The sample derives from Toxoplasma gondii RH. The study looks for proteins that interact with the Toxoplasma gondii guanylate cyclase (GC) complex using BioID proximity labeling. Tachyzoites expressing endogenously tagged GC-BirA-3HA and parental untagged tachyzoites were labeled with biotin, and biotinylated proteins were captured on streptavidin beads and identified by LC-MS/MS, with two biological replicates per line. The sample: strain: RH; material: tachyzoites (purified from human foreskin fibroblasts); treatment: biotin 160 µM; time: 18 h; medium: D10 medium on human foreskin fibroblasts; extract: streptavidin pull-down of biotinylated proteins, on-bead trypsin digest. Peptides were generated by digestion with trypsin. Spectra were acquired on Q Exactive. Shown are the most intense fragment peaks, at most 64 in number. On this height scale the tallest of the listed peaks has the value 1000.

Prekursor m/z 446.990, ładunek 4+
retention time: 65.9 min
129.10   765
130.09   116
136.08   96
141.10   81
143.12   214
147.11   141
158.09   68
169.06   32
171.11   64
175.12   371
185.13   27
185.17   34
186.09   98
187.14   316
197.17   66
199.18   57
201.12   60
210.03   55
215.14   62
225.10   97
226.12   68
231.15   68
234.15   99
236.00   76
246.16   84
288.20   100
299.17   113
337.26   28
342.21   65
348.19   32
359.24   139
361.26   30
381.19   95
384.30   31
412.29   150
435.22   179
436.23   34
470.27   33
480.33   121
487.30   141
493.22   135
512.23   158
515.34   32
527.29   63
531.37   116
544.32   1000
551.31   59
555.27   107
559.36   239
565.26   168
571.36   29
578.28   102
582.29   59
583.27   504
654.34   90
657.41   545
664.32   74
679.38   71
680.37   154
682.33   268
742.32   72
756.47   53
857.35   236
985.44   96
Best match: KILGFAGIKDC[Carbamidomethyl]FSNSK (99%)
Matched intensity: 31%; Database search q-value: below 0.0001; From protein: Small ribosomal subunit protein uS5 (BN1205_106930, B9PZF2); Residues: 194-209; Organism: Toxoplasma gondii
Fragment ions: 129.10 (y1-H2O) | 130.09 (y1-NH3) | 147.11 (y1) | 234.15 (y2) | 337.26 (b3-H2O) | 348.19 (y3) | 384.30 (a4) | 412.29 (b4) | 435.22 (y4) | 493.22 (y8++) | 531.37 (a5) | 559.36 (b5) | 565.26 (y5-NH3) | 578.28 (y10++) | 582.29 (y5) | 742.32 (y6) | 857.35 (y7) | 985.44 (y8)